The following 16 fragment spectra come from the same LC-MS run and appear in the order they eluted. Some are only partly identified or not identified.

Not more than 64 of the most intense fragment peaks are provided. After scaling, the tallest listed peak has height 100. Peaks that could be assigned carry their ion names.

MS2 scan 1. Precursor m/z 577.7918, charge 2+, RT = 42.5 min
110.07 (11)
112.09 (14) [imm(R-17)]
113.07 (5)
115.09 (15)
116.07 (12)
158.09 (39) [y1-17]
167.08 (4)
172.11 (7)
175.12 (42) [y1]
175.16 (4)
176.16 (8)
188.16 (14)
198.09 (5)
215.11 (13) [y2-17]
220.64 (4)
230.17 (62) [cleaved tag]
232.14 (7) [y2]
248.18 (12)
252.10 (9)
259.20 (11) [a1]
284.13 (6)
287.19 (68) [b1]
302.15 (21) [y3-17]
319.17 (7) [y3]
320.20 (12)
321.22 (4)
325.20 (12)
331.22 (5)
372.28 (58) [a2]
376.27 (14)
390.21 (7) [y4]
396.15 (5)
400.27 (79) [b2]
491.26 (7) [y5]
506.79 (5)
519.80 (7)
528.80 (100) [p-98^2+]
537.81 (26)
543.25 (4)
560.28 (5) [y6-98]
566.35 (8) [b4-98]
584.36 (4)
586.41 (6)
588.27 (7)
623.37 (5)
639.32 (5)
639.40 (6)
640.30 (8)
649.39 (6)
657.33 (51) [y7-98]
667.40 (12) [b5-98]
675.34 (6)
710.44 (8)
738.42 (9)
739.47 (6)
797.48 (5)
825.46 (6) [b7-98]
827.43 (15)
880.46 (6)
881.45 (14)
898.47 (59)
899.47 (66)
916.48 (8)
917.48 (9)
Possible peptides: {"[+229.1629]-GLPS[+79.9663]TASGR": "70%", "[+229.1629]-GLPST[+79.9663]ASGR": "25%"}
From protein: Casein kinase I isoform delta (CSNK1D, P48730); Protein positions: 325-333; Organism: Homo sapiens

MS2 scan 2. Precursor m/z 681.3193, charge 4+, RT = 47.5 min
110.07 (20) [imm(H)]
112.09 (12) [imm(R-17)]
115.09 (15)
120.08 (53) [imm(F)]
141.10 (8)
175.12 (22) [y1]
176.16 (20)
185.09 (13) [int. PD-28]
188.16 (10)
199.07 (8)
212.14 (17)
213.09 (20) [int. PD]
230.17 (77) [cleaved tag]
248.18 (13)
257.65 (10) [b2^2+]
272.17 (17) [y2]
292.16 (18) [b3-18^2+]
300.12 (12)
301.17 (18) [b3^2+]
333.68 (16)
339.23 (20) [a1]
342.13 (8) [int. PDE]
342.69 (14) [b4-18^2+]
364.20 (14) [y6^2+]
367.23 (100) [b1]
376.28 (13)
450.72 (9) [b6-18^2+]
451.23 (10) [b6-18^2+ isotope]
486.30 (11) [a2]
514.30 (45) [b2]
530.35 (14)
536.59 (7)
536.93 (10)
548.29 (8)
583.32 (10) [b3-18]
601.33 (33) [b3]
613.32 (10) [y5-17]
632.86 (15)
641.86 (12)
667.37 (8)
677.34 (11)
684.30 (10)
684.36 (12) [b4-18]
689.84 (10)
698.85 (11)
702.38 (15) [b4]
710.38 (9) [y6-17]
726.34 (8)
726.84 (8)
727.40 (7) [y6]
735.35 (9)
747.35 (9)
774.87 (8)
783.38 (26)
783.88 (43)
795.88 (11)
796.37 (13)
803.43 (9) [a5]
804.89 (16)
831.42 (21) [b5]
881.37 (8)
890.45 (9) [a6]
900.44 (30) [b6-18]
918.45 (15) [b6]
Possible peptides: {"[+229.1629]-HFSTESVPDEEGRQS[+79.9663]PAMRPR": "90%", "[+229.1629]-HFSTES[+79.9663]VPDEEGRQSPAMRPR": "10%"}
Mods: a TMT 6/10/11-plex tag on the N-terminus and phosphorylation on S15; Cleavages seen: 9 of 20; From protein: Microtubule-associated serine/threonine-protein kinase 2 (MAST2, Q6P0Q8); Protein positions: 276-296; Organism: Homo sapiens; Order taken from the database: V7-S15, P16-R19

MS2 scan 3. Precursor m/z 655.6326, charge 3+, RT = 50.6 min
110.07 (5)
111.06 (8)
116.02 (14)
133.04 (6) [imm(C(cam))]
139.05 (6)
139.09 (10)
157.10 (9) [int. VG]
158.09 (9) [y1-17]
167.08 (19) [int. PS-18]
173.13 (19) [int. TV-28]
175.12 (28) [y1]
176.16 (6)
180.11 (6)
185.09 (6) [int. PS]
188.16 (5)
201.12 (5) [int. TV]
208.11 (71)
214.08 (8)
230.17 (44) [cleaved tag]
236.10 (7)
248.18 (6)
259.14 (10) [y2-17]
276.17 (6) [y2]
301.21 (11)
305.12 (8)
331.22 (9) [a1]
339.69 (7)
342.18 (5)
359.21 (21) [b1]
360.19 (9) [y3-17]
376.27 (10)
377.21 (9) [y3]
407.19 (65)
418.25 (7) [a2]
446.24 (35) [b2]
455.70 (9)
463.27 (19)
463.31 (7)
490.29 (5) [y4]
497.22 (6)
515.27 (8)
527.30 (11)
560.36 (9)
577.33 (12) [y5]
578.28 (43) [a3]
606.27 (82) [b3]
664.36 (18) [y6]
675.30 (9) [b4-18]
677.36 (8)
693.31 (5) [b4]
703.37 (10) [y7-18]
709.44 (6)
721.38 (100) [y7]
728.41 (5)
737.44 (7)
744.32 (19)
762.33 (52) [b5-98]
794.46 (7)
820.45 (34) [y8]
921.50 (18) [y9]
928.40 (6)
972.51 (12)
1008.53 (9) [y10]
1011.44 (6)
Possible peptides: {"[+229.1629]-ESC[+57.0215]SS[+79.9663]PSTVGSSLTTR": "95%"}
Mods: a TMT 6/10/11-plex tag on the N-terminus, carbamidomethylation on C3 and phosphorylation on S5; Cleavages seen: 14 of 15; From protein: BRCA2-interacting transcriptional repressor EMSY (EMSY, Q7Z589); Protein positions: 1209-1224; Organism: Homo sapiens; Order taken from the database: S5-P6

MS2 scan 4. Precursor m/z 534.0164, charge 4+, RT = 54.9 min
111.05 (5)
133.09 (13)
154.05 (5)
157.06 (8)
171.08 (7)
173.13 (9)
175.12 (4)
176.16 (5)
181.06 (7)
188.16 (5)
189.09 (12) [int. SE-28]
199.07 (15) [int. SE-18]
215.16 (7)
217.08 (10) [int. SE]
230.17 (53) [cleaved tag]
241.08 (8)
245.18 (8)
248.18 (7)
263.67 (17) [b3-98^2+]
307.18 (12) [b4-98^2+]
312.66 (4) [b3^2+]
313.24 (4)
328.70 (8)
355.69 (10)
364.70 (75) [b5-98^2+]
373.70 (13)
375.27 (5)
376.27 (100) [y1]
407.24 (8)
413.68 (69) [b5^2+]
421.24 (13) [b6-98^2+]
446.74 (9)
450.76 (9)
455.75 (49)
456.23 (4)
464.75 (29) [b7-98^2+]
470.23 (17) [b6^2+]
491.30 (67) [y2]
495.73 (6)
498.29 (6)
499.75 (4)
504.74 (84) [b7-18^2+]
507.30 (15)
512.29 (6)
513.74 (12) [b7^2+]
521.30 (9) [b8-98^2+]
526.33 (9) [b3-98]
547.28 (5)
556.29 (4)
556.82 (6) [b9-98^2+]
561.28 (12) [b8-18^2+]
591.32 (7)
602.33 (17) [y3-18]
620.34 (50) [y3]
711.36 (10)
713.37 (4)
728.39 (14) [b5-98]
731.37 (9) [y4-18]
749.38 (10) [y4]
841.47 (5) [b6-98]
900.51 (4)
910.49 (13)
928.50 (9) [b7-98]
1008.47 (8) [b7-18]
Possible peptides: {"[+229.1629]-RAS[+79.9663]SDLSIASSEEDK[+229.1629]": "98%"}
Mods: a TMT 6/10/11-plex tag on the N-terminus, phosphorylation on S3 and a TMT 6/10/11-plex tag on K15; Cleavages seen: 8 of 14; From protein: STE20-like serine/threonine-protein kinase (SLK, Q9H2G2); Protein positions: 338-352; Organism: Homo sapiens; Order taken from the database: R1-S3, S4-D5, I8-S11

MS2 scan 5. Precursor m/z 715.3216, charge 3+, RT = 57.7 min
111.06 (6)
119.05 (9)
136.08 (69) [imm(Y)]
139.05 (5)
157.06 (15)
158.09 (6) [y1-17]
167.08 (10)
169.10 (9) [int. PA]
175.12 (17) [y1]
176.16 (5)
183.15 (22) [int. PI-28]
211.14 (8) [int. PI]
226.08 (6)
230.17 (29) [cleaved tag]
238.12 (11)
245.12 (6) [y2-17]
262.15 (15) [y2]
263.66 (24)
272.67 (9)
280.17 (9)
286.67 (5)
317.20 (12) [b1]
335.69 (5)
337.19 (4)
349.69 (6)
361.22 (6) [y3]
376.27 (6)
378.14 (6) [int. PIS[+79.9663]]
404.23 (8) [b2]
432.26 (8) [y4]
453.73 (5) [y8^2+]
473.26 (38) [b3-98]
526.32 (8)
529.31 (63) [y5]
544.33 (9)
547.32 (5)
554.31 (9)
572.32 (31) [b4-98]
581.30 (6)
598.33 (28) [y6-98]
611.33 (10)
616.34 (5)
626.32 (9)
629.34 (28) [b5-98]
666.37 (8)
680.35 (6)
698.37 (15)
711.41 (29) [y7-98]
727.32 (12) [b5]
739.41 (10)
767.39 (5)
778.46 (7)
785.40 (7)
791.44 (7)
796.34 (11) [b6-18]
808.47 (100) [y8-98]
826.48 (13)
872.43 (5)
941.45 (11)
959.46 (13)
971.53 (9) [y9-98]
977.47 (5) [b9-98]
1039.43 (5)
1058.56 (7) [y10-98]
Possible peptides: {"[+229.1629]-SSS[+79.9663]VGSSSSYPIS[+79.9663]PAVSR": "95%"}
Mods: a TMT 6/10/11-plex tag on the N-terminus, phosphorylation on S3 and phosphorylation on S13; Cleavages seen: 9 of 17; From protein: Plectin (PLEC, Q15149); Protein positions: 4384-4401; Organism: Homo sapiens; Order taken from the database: S3-G5, S6-Y10, P11-S13

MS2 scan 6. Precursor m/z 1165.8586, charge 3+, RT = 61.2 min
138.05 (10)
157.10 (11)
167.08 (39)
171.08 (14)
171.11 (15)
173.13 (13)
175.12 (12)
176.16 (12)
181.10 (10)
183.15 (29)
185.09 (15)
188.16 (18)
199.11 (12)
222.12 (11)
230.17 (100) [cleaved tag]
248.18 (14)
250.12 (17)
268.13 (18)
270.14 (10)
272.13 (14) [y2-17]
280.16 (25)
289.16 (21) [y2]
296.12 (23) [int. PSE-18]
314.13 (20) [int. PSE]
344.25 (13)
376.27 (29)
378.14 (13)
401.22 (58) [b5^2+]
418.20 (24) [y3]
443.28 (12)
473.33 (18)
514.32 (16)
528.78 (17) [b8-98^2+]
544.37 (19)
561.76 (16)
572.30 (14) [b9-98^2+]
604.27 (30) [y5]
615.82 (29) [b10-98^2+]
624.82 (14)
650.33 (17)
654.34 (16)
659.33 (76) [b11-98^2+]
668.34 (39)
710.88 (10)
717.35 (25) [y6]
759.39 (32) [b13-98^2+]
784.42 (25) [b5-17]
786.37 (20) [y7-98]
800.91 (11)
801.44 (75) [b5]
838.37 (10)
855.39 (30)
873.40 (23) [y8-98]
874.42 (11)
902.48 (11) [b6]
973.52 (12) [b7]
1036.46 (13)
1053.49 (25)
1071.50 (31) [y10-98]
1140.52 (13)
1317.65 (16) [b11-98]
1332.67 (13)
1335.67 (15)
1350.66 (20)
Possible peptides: {"[+229.1629]-RNSVDTAT[+79.9663]SSSLSTPSEPLSPTSS[+79.9663]LGEERN": "30%", "[+229.1629]-RNSVDTATSSSLS[+79.9663]TPSEPLSPTSS[+79.9663]LGEERN": "20%", "[+229.1629]-RNSVDTATSSSLSTPSEPLS[+79.9663]PTSS[+79.9663]LGEERN": "15%", "[+229.1629]-RNSVDTATSSS[+79.9663]LSTPSEPLSPTSS[+79.9663]LGEERN": "5%", "another sequence or form": "30%"}

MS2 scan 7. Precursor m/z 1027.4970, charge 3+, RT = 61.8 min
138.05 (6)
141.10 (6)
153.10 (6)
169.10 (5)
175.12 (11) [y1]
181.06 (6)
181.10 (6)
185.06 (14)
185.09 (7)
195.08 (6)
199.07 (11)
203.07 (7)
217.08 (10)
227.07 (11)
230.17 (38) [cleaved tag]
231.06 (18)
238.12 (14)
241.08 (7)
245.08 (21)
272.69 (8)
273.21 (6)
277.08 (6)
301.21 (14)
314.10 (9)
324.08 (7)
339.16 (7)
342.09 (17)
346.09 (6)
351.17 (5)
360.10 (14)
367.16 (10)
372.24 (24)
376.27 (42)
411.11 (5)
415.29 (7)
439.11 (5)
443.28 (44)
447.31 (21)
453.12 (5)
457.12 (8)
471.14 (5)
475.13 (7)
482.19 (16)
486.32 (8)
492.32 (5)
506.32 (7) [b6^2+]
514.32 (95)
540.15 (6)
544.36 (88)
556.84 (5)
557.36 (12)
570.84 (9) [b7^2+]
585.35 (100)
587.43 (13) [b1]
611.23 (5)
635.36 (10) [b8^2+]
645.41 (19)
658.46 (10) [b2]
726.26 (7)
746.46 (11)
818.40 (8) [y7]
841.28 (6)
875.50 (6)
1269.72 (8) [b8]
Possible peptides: {"[+229.1629]-K[+229.1629]APAGQEEPGT[+79.9663]PPSS[+79.9663]PLSAEQLDR": "50%", "[+229.1629]-K[+229.1629]APAGQEEPGTPPS[+79.9663]S[+79.9663]PLSAEQLDR": "20%", "[+229.1629]-K[+229.1629]APAGQEEPGT[+79.9663]PPS[+79.9663]SPLSAEQLDR": "15%"}
From protein: Uracil-DNA glycosylase (UNG, P13051); Protein positions: 50-73; Organism: Homo sapiens

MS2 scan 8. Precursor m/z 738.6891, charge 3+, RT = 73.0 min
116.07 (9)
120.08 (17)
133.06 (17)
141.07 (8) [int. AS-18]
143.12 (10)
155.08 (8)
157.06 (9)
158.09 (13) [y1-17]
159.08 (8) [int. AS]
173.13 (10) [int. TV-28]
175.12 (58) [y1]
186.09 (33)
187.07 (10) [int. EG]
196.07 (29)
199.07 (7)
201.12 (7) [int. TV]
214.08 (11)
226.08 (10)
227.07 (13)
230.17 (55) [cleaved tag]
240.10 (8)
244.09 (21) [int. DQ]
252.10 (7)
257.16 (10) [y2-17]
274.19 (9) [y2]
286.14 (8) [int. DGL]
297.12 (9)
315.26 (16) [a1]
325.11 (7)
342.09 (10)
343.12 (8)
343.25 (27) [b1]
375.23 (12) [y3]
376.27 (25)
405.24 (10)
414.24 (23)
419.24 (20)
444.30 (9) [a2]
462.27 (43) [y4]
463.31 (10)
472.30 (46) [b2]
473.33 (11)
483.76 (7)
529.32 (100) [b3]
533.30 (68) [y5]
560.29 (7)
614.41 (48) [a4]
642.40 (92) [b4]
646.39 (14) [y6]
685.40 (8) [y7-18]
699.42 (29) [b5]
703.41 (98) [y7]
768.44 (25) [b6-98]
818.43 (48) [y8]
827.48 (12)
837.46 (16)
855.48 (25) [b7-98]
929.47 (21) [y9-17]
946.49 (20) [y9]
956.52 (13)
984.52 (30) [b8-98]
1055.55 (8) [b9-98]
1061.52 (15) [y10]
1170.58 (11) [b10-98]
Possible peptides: {"[+229.1629]-LEGLGS[+79.9663]SEADQDGLASTVR": "65%", "[+229.1629]-LEGLGSS[+79.9663]EADQDGLASTVR": "35%"}
From protein: Cytoskeleton-associated protein 4 (CKAP4, Q07065); Protein positions: 455-473; Organism: Homo sapiens

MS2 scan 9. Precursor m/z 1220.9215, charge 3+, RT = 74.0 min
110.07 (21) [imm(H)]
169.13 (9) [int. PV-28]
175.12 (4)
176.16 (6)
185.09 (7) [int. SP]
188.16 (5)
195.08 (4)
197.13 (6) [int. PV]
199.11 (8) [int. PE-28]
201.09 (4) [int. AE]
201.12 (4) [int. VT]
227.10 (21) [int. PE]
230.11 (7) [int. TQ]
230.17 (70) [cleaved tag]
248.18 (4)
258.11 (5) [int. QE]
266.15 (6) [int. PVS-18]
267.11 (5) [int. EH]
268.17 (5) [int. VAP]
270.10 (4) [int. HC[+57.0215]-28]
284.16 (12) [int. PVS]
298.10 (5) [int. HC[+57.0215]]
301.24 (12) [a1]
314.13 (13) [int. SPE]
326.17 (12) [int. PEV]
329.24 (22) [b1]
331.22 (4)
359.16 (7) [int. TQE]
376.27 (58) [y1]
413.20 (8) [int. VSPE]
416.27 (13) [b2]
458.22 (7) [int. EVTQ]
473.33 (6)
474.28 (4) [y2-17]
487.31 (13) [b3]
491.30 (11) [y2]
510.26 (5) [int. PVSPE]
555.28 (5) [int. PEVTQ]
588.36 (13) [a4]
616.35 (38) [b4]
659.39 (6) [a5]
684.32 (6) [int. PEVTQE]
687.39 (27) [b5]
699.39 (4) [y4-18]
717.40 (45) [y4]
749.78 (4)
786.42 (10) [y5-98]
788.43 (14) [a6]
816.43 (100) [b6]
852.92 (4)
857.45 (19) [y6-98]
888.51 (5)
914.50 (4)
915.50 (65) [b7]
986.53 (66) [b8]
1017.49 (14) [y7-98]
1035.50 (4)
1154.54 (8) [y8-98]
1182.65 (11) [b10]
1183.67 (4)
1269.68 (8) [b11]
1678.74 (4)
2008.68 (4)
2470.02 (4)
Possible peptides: {"[+229.1629]-VSAEAEVAPVSPEVTQEVVEEHC[+57.0215]AS[+79.9663]PEDK[+229.1629]": "99%"}
Mods: a TMT 6/10/11-plex tag on the N-terminus, carbamidomethylation on C23, phosphorylation on S25 and a TMT 6/10/11-plex tag on K29; Cleavages seen: 13 of 28; From protein: Microtubule-associated protein 1B (MAP1B, P46821); Protein positions: 1288-1316; Organism: Homo sapiens; Order taken from the database: P9-V10, P12-S25, P26-E27

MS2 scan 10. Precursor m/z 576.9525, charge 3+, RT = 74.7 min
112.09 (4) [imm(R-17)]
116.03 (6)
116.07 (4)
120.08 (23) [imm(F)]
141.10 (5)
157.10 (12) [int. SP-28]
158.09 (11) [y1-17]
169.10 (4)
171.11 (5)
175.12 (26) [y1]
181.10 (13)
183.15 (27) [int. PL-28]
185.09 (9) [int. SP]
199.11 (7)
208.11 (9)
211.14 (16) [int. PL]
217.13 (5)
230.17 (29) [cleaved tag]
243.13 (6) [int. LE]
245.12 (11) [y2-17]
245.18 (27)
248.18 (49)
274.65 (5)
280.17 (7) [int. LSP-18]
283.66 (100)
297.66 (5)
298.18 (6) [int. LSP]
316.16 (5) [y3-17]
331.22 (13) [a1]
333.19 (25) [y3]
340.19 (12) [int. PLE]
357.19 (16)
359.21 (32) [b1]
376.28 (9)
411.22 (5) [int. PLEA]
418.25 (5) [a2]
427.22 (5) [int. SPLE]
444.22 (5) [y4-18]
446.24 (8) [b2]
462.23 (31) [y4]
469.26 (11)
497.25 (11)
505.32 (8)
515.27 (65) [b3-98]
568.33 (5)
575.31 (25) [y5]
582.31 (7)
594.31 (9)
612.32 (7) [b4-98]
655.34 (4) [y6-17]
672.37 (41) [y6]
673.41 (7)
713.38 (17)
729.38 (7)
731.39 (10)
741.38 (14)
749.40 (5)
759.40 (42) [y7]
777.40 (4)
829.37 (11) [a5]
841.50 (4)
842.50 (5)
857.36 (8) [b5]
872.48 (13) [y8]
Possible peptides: {"[+229.1629]-ESS[+79.9663]PFLSPLEASR": "98%"}
Mods: a TMT 6/10/11-plex tag on the N-terminus and phosphorylation on S3; Cleavages seen: 9 of 12; From protein: Solute carrier family 12 member 4 (SLC12A4, Q9UP95); Protein positions: 45-57; Organism: Homo sapiens; Order taken from the database: S3-F5, A11-S12

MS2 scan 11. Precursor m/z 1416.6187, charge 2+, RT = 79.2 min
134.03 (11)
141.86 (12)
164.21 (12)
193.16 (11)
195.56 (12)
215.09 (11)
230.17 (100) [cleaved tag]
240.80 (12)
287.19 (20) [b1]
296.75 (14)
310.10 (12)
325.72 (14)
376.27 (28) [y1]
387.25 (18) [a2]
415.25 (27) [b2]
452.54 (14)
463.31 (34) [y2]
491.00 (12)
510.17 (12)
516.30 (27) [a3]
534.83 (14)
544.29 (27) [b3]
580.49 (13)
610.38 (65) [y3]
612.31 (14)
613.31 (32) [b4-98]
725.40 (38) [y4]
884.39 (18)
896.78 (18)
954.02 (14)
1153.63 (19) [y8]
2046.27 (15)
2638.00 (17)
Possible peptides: {"[+229.1629]-GQES[+79.9663]SS[+79.9663]DQEQVDVESIDFSK[+229.1629]": "45%", "[+229.1629]-GQES[+79.9663]S[+79.9663]SDQEQVDVESIDFSK[+229.1629]": "30%", "[+229.1629]-GQESS[+79.9663]S[+79.9663]DQEQVDVESIDFSK[+229.1629]": "10%"}
From protein: Chromosome alignment-maintaining phosphoprotein 1 (CHAMP1, Q96JM3); Protein positions: 648-667; Organism: Homo sapiens

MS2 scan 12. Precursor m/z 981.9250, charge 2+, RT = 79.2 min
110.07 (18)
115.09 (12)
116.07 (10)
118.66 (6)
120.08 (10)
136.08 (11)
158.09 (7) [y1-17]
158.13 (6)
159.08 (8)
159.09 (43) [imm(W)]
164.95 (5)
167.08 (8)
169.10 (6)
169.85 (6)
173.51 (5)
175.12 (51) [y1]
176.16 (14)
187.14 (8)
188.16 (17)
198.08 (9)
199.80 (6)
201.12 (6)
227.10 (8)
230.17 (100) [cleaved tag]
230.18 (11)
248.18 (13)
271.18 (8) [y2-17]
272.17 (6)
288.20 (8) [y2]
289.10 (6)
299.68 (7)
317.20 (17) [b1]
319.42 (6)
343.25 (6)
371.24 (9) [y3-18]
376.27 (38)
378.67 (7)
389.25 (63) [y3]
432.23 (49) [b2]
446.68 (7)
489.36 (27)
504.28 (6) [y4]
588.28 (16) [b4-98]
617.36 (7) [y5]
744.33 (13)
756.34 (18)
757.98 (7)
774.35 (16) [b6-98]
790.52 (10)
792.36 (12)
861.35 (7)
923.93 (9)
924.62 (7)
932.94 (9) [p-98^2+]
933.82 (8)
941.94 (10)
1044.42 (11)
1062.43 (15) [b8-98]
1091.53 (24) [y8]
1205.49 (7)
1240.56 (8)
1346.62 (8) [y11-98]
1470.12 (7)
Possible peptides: {"[+229.1629]-SDSS[+79.9663]ADC[+57.0215]QWLDTLR": "90%", "[+229.1629]-SDS[+79.9663]SADC[+57.0215]QWLDTLR": "10%"}
Mods: a TMT 6/10/11-plex tag on the N-terminus, phosphorylation on S4 and carbamidomethylation on C7; Cleavages seen: 8 of 13; From protein: Mitogen-activated protein kinase kinase kinase 20 (MAP3K20, Q9NYL2); Protein positions: 565-578; Organism: Homo sapiens; Order taken from the database: S3-D6, C7-W9

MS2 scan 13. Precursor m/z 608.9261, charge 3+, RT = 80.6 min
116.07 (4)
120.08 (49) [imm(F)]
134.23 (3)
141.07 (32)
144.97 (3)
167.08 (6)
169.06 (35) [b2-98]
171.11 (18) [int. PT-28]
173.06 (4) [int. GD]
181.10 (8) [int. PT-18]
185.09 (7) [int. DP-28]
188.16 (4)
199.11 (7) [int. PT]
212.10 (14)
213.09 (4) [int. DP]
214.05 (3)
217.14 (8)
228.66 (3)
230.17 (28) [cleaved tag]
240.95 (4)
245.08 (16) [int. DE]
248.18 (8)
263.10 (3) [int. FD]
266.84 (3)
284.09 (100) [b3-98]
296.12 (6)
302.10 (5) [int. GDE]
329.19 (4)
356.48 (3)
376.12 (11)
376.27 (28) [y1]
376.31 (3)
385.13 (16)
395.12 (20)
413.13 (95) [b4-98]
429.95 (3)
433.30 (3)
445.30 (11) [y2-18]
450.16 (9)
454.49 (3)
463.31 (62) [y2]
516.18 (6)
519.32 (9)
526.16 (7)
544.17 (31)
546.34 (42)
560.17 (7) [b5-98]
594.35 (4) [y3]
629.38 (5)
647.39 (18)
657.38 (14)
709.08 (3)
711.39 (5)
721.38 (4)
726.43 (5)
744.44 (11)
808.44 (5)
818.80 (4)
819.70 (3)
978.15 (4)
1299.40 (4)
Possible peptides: {"[+42.0106]-S[+79.9663]GDEM[+15.9949]IFDPTMSK[+229.1629]": "95%"}
Mods: acetylation on the N-terminus, phosphorylation on S1, oxidation on M5 and a TMT 6/10/11-plex tag on K13; Cleavages seen: 3 of 12; From protein: Eukaryotic translation initiation factor 2 subunit 2 (EIF2S2, P20042); Protein positions: 2-14; Organism: Homo sapiens; Order taken from the database: S1-T10

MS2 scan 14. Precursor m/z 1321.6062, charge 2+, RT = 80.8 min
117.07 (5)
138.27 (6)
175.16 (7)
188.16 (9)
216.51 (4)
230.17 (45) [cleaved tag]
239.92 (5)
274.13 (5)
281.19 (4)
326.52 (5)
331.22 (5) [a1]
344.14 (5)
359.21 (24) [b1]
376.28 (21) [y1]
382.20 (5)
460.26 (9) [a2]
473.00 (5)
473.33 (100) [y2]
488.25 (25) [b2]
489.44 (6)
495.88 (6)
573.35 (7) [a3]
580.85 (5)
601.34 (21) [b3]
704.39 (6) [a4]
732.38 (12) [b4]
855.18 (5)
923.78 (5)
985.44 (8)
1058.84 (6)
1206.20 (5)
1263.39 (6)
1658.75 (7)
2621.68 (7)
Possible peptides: {"[+229.1629]-EELMSS[+79.9663]DLEETAGSTS[+79.9663]IPK[+229.1629]": "10%", "[+229.1629]-EELMSS[+79.9663]DLEETAGS[+79.9663]TSIPK[+229.1629]": "10%", "[+229.1629]-EELMSS[+79.9663]DLEETAGST[+79.9663]SIPK[+229.1629]": "10%", "[+229.1629]-EELMS[+79.9663]SDLEETAGSTS[+79.9663]IPK[+229.1629]": "10%", "another sequence or form": "60%"}

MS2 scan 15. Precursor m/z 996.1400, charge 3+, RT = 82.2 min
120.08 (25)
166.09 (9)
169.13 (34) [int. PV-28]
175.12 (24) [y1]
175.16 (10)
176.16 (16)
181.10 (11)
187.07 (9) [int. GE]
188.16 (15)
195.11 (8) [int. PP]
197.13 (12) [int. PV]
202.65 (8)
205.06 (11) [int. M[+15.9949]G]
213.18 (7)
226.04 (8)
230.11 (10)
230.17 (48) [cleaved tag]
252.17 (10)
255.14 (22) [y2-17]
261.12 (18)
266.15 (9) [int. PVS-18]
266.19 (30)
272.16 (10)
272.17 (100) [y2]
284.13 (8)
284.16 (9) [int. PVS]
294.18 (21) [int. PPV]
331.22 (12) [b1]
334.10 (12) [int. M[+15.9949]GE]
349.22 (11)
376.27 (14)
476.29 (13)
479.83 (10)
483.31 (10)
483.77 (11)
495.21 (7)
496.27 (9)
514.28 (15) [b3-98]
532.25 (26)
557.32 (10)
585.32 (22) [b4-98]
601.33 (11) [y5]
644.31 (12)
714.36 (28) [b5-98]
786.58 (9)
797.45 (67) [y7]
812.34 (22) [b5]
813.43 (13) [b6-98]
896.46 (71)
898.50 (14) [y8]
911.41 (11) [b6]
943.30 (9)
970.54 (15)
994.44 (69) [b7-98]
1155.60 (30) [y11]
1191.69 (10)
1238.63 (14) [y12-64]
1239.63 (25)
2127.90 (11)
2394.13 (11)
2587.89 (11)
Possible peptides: {"[+229.1629]-TNS[+79.9663]AEVT[+79.9663]PPVLSVM[+15.9949]GEATPVSIEPR": "95%"}
Mods: a TMT 6/10/11-plex tag on the N-terminus, phosphorylation on S3, phosphorylation on T7 and oxidation on M14; Cleavages seen: 9 of 24; From protein: Mitotic deacetylase-associated SANT domain protein (MIDEAS, Q6PJG2); Protein positions: 698-722; Organism: Homo sapiens; Order taken from the database: N2-E5, T7-M14, G15-A17, P19-V20, S21-E23

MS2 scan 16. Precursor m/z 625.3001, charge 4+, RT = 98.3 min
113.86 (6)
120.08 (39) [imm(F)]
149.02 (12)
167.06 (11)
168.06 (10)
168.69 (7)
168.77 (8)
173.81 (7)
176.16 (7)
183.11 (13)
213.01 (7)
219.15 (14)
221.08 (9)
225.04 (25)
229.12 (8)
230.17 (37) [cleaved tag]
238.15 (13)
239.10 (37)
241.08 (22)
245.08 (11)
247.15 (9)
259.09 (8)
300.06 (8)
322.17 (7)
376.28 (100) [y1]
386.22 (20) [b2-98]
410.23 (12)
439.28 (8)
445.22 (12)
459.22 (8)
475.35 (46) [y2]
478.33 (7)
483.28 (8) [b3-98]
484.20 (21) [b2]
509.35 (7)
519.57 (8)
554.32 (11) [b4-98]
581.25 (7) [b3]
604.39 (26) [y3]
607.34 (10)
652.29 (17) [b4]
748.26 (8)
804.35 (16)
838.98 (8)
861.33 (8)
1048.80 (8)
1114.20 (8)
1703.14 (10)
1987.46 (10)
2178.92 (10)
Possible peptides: {"[+229.1629]-SS[+79.9663]PATS[+79.9663]LFVELDEEEVK[+229.1629]": "45%", "[+229.1629]-SS[+79.9663]PAT[+79.9663]SLFVELDEEEVK[+229.1629]": "30%", "[+229.1629]-S[+79.9663]SPATS[+79.9663]LFVELDEEEVK[+229.1629]": "10%", "[+229.1629]-S[+79.9663]SPAT[+79.9663]SLFVELDEEEVK[+229.1629]": "5%"}
From protein: Bcl-2-like protein 13 (BCL2L13, Q9BXK5); Protein positions: 370-386; Organism: Homo sapiens

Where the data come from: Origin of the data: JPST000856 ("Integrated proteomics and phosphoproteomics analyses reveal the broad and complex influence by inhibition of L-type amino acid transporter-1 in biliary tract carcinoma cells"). The sample was obtained from Homo sapiens. The sample: strain: KKU-100; material: biliary tract cancer cells; extract: IMAC phosphopeptide enrichment. Proteins were subjected to digestion with trypsin. Recorded on Q Exactive.